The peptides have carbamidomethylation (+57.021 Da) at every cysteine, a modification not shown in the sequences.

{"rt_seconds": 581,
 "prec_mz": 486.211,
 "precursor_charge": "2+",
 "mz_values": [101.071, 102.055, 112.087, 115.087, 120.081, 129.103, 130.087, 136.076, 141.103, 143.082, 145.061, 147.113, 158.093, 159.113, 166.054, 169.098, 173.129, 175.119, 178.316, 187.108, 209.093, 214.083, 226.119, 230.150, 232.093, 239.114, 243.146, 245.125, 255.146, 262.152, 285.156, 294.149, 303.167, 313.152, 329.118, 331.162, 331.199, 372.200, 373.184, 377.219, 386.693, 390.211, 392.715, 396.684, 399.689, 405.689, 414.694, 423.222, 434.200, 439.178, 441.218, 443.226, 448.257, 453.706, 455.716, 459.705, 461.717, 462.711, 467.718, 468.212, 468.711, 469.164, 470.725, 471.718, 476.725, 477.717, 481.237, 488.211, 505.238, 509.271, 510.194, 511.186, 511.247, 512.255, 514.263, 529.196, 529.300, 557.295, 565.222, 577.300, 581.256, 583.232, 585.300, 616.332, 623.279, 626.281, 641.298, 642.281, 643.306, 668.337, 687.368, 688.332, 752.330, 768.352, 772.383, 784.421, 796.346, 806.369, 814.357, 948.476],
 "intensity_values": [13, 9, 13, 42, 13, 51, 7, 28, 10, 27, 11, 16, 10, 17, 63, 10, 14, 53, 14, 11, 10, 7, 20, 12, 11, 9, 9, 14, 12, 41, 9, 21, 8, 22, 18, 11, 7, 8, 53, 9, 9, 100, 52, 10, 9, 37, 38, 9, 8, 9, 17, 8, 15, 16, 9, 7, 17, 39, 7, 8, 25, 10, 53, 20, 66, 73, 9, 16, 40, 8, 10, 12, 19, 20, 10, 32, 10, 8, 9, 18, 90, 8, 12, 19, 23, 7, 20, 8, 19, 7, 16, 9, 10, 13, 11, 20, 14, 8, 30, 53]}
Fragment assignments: -
Putative peptide: unassigned

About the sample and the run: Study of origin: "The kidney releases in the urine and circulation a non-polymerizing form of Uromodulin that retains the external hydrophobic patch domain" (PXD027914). Sample from Homo sapiens. The sample: method: Orbitrap Fusion Lumos, trypsin digest, EThcD. Digestion was done with trypsin. The technique used to fragment the peptides was HCD.